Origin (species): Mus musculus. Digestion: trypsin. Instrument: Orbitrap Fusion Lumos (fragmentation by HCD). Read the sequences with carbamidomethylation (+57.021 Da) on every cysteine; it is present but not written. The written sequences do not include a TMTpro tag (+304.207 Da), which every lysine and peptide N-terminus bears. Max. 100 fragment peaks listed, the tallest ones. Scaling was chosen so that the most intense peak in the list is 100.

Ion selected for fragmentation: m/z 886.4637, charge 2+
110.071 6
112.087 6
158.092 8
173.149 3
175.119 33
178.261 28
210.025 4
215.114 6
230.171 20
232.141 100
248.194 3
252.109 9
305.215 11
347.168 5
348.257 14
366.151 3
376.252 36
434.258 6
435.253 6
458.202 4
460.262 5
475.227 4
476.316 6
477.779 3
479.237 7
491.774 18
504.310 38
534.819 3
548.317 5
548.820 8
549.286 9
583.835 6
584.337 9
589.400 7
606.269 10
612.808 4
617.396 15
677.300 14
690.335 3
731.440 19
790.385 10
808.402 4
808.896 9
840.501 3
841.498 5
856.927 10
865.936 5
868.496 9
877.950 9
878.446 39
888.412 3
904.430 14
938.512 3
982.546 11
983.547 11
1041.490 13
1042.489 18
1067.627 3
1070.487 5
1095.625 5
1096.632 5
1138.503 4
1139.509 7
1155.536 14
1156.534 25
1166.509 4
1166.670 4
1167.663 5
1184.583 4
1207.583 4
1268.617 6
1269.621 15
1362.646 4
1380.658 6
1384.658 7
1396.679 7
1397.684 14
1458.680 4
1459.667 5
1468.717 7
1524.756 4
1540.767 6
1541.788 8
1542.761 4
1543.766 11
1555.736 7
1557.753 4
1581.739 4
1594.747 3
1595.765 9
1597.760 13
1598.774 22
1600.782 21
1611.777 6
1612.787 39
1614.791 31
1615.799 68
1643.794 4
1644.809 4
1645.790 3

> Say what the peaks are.
175.119: y1 +R, 232.141: y2 +G, 347.168: y3 +N[Deamidated], 475.227: y4 +Q, 606.269: y5 +M, 677.300: y6 +A, 790.385: y7 +I, 904.430: y8 +N, 1041.490: y9 +H, 1155.536: y10 +N, 1268.617: y11 +I, 1396.679: y12 +Q, 376.252: b1 +A, 504.310: b2 +Q, 617.396: b3 +I, 731.440: b4 +N, 868.496: b5 +H, 982.546: b6 +N, 491.774: b6++, 1095.625: b7 +I, 548.317: b7++, 1166.670: b8 +A, 583.835: b8++, 158.092: y1-NH3, 215.114: y2-NH3, 458.202: y4-NH3, 1138.503: y10-NH3, 690.335: y12-NH3++, 348.257: a1, 476.316: a2, 589.400: a3, 840.501: a5, 1067.627: a7, 877.950: precursor-NH3++, 252.109: internal-NH, 366.151: internal-NHN, 479.237: internal-INHN, 110.071: immonium H, 112.087: immonium R-NH3, 305.215: intact tag, 983.547: b6 isotope, 1096.632: b7 isotope

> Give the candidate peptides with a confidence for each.
AQINHNIAMQN[Deamidated]GR
Posterior probability: 99%

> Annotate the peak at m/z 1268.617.
m/z 1268.617, ion y11, the last 11 residues (INHNIAMQNGR), charge 1+.

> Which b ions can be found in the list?
b1, b2, b3, b4, b5, b6, b7 and b8.